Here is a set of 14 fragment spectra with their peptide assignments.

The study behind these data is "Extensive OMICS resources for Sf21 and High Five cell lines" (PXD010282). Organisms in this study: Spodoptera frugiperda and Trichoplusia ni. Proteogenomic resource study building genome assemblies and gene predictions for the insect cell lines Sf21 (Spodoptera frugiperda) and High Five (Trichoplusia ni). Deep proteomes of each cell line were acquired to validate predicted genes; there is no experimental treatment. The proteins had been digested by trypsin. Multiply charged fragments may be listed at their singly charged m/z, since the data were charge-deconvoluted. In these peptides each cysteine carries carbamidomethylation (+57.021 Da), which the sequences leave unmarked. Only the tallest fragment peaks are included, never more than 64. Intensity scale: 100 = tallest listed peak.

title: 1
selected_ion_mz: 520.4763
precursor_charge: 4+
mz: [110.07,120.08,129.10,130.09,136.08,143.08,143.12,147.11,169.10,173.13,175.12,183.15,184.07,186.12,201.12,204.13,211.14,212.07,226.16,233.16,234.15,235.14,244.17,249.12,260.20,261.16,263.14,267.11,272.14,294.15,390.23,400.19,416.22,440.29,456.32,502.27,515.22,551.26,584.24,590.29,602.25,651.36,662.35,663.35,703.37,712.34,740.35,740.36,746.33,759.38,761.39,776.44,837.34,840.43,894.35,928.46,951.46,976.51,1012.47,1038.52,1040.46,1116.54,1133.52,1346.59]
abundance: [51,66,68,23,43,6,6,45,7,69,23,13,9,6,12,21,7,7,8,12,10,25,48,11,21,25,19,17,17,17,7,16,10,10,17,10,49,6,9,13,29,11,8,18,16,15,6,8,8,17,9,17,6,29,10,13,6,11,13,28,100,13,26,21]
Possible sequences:
- RDQDSMDDFEHLDRDGK	0.99
PTMs: none; Calculated mass: 2077.8759 Da; Matched intensity: 39%; Measured neutral mass: 2077.876 Da
Fragment annotation:
147.11	y1
204.13	y2
590.29	y5
703.37	y6
840.43	y7
1116.54	y9
1346.59	y11
272.14	b2
400.19	b3
515.22	b4
602.25	b5
129.10	y1-H2O
130.09	y1-NH3
186.12	y2-H2O
951.46	y8-H2O
584.24	b5-H2O
110.07	immonium H
120.08	immonium F

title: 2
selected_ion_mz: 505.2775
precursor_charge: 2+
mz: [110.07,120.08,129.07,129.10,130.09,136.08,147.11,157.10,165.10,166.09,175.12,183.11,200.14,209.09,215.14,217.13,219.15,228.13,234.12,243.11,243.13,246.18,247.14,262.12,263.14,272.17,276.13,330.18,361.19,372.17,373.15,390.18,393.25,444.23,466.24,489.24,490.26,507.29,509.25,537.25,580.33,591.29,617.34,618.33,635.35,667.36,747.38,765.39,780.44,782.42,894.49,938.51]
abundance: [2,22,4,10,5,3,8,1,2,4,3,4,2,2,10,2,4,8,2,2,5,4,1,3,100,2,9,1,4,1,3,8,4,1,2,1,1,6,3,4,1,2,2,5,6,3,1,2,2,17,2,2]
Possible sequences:
- AGVFQNFVK	0.99
PTMs: none; Calculated mass: 1008.5393 Da; Matched intensity: 40%; Measured neutral mass: 1008.540 Da
Fragment annotation:
147.11	y1
246.18	y2
393.25	y3
507.29	y4
635.35	y5
782.42	y6
938.51	y8
129.07	b2
228.13	b3
129.10	y1-H2O
130.09	y1-NH3
490.26	y4-NH3
618.33	y5-NH3
765.39	y6-NH3
200.14	a3
361.19	int(NFV)
390.18	int(FQN)
489.24	int(VFQN)
537.25	int(FQNF)
120.08	immonium F

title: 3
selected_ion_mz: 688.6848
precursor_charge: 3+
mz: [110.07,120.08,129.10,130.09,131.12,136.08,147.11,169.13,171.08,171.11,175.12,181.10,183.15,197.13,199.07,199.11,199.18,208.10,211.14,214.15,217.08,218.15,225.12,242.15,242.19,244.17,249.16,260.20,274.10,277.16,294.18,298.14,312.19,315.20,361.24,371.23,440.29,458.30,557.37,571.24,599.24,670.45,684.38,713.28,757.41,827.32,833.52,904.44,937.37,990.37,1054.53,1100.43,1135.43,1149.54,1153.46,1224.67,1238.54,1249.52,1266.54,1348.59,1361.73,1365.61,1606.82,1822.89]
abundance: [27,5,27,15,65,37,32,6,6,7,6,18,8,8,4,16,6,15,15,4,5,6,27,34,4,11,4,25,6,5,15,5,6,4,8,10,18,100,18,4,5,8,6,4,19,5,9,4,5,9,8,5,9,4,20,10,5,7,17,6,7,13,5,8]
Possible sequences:
- LQSEGSTHNNYYIVPTIK	0.99
PTMs: none; Calculated mass: 2063.0324 Da; Matched intensity: 62%; Measured neutral mass: 2063.033 Da
Fragment annotation:
147.11	y1
260.20	y2
361.24	y3
458.30	y4
557.37	y5
670.45	y6
833.52	y7
1224.67	y10
1361.73	y11
1606.82	y14
1822.89	y16
242.15	b2
129.10	y1-H2O
130.09	y1-NH3
242.19	y2-H2O
440.29	y4-H2O
225.12	b2-NH3
214.15	a2
169.13	int(VP-CO)
171.11	int(PT-CO)
181.10	int(PT-H2O)
197.13	int(VP)
199.07	int(SE-H2O)
199.11	int(PT)
217.08	int(SE)
249.16	int(YI-CO)
274.10	int(SEG)
277.16	int(YI)
294.18	int(PTI-H2O)
312.19	int(PTI)
110.07	immonium H
136.08	immonium Y

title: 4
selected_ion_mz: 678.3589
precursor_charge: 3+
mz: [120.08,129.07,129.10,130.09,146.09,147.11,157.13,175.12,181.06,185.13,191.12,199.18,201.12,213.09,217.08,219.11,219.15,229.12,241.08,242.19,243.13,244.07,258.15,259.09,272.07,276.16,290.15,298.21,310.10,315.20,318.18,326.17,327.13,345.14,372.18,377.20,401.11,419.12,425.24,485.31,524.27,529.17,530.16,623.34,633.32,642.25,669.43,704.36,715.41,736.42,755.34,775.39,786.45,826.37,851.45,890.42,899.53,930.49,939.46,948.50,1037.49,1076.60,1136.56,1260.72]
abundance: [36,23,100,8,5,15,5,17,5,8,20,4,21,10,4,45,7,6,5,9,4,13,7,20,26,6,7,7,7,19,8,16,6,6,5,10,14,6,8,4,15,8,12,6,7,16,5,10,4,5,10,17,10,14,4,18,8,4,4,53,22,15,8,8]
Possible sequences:
- QCEEIIALKPDIVFTEK	0.99
PTMs: only the fixed ones; Calculated mass: 2032.0551 Da; Matched intensity: 52%; Protein's organism: Spodoptera frugiperda; Measured neutral mass: 2032.055 Da
Fragment annotation:
147.11	y1
276.16	y2
377.20	y3
524.27	y4
623.34	y5
736.42	y6
851.45	y7
948.50	y8
1076.60	y9
1260.72	y11
129.10	y1-H2O
130.09	y1-NH3
258.15	y2-H2O
930.49	y8-H2O
272.07	b2-NH3
401.11	b3-NH3
529.17	b4-H2O
530.16	b4-NH3
642.25	b5-H2O
755.34	b6-H2O
826.37	b7-H2O
939.46	b8-H2O
298.21	int(IIA)
326.17	int(PDI)
372.18	int(EEI)
419.12	int(CEE)
425.24	int(PDIV)
120.08	immonium F

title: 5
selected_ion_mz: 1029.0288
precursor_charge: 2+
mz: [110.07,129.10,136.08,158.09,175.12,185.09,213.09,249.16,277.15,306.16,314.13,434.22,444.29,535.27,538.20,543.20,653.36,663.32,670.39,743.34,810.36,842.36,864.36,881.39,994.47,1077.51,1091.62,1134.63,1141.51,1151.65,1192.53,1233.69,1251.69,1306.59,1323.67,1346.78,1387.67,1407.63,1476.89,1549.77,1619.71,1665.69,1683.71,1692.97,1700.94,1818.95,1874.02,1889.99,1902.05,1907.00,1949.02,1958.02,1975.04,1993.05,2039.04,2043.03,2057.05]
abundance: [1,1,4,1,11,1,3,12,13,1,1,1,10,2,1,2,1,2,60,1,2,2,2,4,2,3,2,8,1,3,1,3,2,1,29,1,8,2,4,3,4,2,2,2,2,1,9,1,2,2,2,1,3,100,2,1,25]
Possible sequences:
- GCM(ox)SELLVPLRDPELGVR	0.90
PTMs: oxidation on M3; Calculated mass: 2056.0445 Da; Matched intensity: 45%; Measured neutral mass: 2056.043 Da
Fragment annotation:
175.12	y1
444.29	y4
670.39	y6
1151.65	y10
1476.89	y13
1692.97	y15
1387.67	b12
158.09	y1-NH3
653.36	y6-NH3
1134.63	y10-NH3
1233.69	y11-NH3
1346.78	y12-NH3
743.34	b7-CH4SO
1323.67	b12-CH4SO
1549.77	b14-CH4SO
2057.05	parent

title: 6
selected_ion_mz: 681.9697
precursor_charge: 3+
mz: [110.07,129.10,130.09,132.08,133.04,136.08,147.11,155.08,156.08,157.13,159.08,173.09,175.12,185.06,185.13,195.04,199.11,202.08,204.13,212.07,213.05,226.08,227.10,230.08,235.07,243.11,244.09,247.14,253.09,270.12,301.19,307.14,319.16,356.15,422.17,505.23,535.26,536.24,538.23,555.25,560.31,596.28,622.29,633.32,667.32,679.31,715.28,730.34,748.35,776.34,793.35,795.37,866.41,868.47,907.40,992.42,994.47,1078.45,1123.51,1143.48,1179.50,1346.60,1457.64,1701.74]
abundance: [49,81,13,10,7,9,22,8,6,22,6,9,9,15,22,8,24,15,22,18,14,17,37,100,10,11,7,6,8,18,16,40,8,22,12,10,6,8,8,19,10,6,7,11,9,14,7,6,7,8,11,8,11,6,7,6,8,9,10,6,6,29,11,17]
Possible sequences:
- DNIPEEPEKEDDKGEDGK	0.99
PTMs: none; Calculated mass: 2042.8916 Da; Matched intensity: 42%; Measured neutral mass: 2042.887 Da
Fragment annotation:
147.11	y1
204.13	y2
319.16	y3
505.23	y5
633.32	y6
748.35	y7
992.42	y9
1346.60	y12
1701.74	y15
230.08	b2
129.10	y1-H2O
130.09	y1-NH3
730.34	y7-H2O
1457.64	y13-H2O
212.07	b2-H2O
213.05	b2-NH3
202.08	a2
356.15	int(PEE)

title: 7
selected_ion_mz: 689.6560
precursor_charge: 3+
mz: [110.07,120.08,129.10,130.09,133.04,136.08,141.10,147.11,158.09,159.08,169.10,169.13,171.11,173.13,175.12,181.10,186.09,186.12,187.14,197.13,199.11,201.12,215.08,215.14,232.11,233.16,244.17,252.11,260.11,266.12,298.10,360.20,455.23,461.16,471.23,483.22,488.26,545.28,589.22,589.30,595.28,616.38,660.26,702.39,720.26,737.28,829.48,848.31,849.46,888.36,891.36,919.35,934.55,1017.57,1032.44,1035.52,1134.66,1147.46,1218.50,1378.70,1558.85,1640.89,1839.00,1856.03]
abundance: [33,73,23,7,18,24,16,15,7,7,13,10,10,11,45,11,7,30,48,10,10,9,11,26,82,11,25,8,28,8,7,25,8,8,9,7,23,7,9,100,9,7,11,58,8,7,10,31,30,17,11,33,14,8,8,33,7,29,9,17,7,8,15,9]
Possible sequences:
- CVYCHQAIDAFITQGQR	0.99
PTMs: only the fixed ones; Calculated mass: 2065.9462 Da; Matched intensity: 68%; Measured neutral mass: 2065.946 Da
Fragment annotation:
175.12	y1
360.20	y3
488.26	y4
589.30	y5
702.39	y6
849.46	y7
1035.52	y9
260.11	b2
720.26	b5
848.31	b6
919.35	b7
1032.44	b8
1147.46	b9
1218.50	b10
158.09	y1-NH3
471.23	y4-NH3
133.04	a1
232.11	a2
891.36	a7
186.09	int(QG)
187.14	int(IT-CO)
197.13	int(IT-H2O)
215.14	int(IT)
266.12	int(HQ)
298.10	int(CH)
461.16	int(YCH)
589.22	int(YCHQ)
110.07	immonium H
120.08	immonium F
136.08	immonium Y

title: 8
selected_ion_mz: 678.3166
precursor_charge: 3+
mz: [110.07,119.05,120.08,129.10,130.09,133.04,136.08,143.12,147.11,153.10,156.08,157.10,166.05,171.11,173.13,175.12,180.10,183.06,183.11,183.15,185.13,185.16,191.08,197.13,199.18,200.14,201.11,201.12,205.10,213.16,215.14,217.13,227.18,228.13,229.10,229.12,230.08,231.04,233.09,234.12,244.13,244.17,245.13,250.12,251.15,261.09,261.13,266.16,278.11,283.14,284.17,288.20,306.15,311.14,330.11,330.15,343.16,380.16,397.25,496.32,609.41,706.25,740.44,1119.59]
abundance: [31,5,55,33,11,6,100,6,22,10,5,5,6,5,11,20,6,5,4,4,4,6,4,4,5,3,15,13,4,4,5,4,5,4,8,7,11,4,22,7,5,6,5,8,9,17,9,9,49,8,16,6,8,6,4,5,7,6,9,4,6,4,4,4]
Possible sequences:
- YNFPMTCTDYMLVLHK	0.99
PTMs: only the fixed ones; Calculated mass: 2031.9257 Da; Matched intensity: 63%; Measured neutral mass: 2031.928 Da
Fragment annotation:
147.11	y1
284.17	y2
397.25	y3
496.32	y4
609.41	y5
740.44	y6
1119.59	y9
278.11	b2
129.10	y1-H2O
130.09	y1-NH3
266.16	y2-H2O
261.09	b2-NH3
250.12	a2
185.16	int(LV-CO)
201.11	int(PM-CO)
213.16	int(LV)
217.13	int(FP-CO)
229.10	int(PM)
245.13	int(FP)
251.15	int(LH)
330.15	int(PMT)
706.25	int(PMTCTD)
110.07	immonium H
120.08	immonium F
133.04	immonium C(cam)
136.08	immonium Y

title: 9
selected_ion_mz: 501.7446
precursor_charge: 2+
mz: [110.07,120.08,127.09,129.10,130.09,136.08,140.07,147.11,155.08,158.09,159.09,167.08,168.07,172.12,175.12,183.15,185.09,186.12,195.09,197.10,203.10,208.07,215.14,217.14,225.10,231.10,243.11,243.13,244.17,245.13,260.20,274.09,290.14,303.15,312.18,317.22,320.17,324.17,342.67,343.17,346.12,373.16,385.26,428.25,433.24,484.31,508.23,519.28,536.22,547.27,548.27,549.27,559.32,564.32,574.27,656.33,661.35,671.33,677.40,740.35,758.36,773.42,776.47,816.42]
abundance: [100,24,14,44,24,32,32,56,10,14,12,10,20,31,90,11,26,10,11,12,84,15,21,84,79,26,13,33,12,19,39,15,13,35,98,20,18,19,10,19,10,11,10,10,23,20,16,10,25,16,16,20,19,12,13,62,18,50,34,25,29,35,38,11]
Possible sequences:
- MLSPFDHR	0.98
PTMs: none; Calculated mass: 1001.4753 Da; Matched intensity: 30%; Protein's organism: Spodoptera frugiperda; Measured neutral mass: 1001.475 Da
Fragment annotation:
175.12	y1
312.18	y2
574.27	y4
671.33	y5
758.36	y6
245.13	b2
158.09	y1-NH3
740.35	y6-H2O
217.14	a2
110.07	immonium H
120.08	immonium F

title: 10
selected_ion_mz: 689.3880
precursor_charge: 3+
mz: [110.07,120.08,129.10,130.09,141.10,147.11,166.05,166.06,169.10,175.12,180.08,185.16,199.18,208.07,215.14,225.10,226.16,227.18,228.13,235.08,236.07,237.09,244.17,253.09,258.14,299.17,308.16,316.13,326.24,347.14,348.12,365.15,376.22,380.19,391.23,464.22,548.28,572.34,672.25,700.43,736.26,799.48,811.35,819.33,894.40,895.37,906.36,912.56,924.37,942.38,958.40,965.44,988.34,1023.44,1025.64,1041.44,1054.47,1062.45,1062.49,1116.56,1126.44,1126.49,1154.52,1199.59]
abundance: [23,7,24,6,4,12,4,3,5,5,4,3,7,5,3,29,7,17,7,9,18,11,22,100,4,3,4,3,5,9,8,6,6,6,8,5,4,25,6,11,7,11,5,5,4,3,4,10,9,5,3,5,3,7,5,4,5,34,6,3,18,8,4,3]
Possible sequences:
- LEHSVSDSSVIIVKPVTQK	0.90
PTMs: none; Calculated mass: 2065.1419 Da; Matched intensity: 20%; Protein's organism: Spodoptera frugiperda; Measured neutral mass: 2065.142 Da
Fragment annotation:
147.11	y1
376.22	y3
572.34	y5
700.43	y6
380.19	b3
129.10	y1-H2O
130.09	y1-NH3
258.14	y2-NH3
548.28	b5-H2O
215.14	a2
110.07	immonium H

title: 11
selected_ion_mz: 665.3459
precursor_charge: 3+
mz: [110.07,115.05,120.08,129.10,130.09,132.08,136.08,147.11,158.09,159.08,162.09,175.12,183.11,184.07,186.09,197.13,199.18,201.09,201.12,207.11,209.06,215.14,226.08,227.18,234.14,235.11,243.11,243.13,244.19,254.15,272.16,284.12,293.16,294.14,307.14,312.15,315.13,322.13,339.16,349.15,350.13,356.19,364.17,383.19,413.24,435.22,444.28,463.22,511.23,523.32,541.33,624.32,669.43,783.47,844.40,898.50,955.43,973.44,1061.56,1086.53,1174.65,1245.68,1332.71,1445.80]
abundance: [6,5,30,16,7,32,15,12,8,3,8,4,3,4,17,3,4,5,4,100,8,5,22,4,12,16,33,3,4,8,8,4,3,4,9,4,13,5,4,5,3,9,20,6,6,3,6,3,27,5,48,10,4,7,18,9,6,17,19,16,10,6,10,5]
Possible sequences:
- SFNAELSALYDNKPPISK	0.99
PTMs: none; Calculated mass: 1993.0157 Da; Matched intensity: 58%; Measured neutral mass: 1993.016 Da
Fragment annotation:
147.11	y1
234.14	y2
444.28	y4
541.33	y5
669.43	y6
783.47	y7
898.50	y8
1061.56	y9
1174.65	y10
1245.68	y11
1332.71	y12
1445.80	y13
235.11	b2
349.15	b3
129.10	y1-H2O
130.09	y1-NH3
523.32	y5-H2O
207.11	a2
158.09	int(NA-CO)
159.08	int(SA)
183.11	int(LS-H2O)
186.09	int(NA)
201.09	int(AE)
201.12	int(LS)
215.14	int(EL-CO)
243.13	int(EL)
254.15	int(LSA-H2O)
272.16	int(LSA)
315.13	int(NAE)
435.22	int(SALY)
463.22	int(ALYD)
120.08	immonium F
136.08	immonium Y

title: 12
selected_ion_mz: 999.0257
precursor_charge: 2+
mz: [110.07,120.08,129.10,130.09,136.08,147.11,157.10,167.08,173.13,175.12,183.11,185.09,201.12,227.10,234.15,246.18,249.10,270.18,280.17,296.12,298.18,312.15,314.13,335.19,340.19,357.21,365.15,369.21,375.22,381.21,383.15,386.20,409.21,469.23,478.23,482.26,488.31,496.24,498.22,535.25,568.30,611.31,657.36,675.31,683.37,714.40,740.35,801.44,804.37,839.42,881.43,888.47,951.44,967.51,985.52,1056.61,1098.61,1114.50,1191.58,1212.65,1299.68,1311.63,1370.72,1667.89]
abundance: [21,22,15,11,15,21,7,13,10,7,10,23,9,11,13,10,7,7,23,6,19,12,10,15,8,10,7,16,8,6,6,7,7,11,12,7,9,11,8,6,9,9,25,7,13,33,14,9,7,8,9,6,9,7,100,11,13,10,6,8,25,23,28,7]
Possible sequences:
- ISEPSIASNLPSSPEIEVK	0.99
PTMs: none; Calculated mass: 1996.0365 Da; Matched intensity: 67%; Protein's organism: Spodoptera frugiperda; Measured neutral mass: 1996.037 Da
Fragment annotation:
147.11	y1
246.18	y2
375.22	y3
488.31	y4
714.40	y6
801.44	y7
888.47	y8
985.52	y9
1098.61	y10
1212.65	y11
1299.68	y12
1370.72	y13
1667.89	y16
201.12	b2
129.10	y1-H2O
130.09	y1-NH3
357.21	y3-H2O
967.51	y9-H2O
183.11	b2-H2O
312.15	b3-H2O
409.21	b4-H2O
496.24	b5-H2O
881.43	b9-H2O
173.13	a2
157.10	int(PS-CO)
167.08	int(PS-H2O)
185.09	int(PS)
227.10	int(EP)
280.17	int(PSI-H2O)
296.12	int(SEP-H2O)
298.18	int(PSI)
314.13	int(SEP)
340.19	int(PEI)
369.21	int(PSIA)
386.20	int(IASN)
469.23	int(PEIE)
498.22	int(PSSPE)
568.30	int(PEIEV)
611.31	int(PSSPEI)

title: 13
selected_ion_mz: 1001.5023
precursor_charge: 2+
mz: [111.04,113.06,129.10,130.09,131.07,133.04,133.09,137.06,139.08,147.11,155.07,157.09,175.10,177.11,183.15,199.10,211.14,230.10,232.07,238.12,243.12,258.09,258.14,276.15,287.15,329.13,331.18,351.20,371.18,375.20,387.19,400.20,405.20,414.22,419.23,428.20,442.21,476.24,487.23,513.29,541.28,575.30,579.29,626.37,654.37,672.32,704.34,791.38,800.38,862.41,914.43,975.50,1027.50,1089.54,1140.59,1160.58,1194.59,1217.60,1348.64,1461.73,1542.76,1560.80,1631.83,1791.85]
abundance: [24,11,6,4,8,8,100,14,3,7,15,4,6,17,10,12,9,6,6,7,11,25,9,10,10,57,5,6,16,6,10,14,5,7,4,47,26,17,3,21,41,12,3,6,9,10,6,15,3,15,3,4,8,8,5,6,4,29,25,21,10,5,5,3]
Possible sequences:
- IPCAVLMGANIASEVAEEK	0.99
PTMs: only the fixed ones; Calculated mass: 2000.9911 Da; Matched intensity: 65%; Measured neutral mass: 2000.990 Da
Fragment annotation:
147.11	y1
276.15	y2
405.20	y3
476.24	y4
575.30	y5
704.34	y6
791.38	y7
862.41	y8
975.50	y9
1089.54	y10
1160.58	y11
1217.60	y12
1348.64	y13
1461.73	y14
1560.80	y15
1631.83	y16
1791.85	y17
211.14	b2
371.18	b3
442.21	b4
541.28	b5
654.37	b6
1027.50	b10
1140.59	b11
129.10	y1-H2O
130.09	y1-NH3
258.14	y2-H2O
387.19	y3-H2O
1194.59	b12-NH3
183.15	a2
414.22	a4
513.29	a5
626.37	a6
230.10	int(PC-CO)
232.07	int(CA)
258.09	int(PC)
329.13	int(PCA)
428.20	int(PCAV)
672.32	int(PCAVLM)
133.04	immonium C(cam)

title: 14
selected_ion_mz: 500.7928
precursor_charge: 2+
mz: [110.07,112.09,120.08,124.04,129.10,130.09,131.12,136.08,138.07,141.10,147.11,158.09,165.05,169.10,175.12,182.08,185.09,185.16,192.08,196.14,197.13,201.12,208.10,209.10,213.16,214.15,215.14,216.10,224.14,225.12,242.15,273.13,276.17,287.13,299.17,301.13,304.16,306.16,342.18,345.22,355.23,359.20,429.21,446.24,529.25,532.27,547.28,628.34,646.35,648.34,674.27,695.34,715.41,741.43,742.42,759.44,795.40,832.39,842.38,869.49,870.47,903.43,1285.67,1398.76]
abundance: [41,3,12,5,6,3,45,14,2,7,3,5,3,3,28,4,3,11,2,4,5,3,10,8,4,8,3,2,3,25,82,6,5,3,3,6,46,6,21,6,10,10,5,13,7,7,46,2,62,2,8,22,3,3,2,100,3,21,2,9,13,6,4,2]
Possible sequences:
- LQIVTSPSR	0.99
PTMs: none; Calculated mass: 999.5713 Da; Matched intensity: 57%; Measured neutral mass: 999.571 Da
Fragment annotation:
175.12	y1
359.20	y3
446.24	y4
547.28	y5
646.35	y6
759.44	y7
242.15	b2
355.23	b3
158.09	y1-NH3
342.18	y3-NH3
429.21	y4-NH3
628.34	y6-H2O
741.43	y7-H2O
869.49	y8-H2O
870.47	y8-NH3
224.14	b2-H2O
225.12	b2-NH3
214.15	a2
185.09	int(SP)
185.16	int(IV-CO)
201.12	int(VT)
213.16	int(IV)
112.09	immonium R-NH3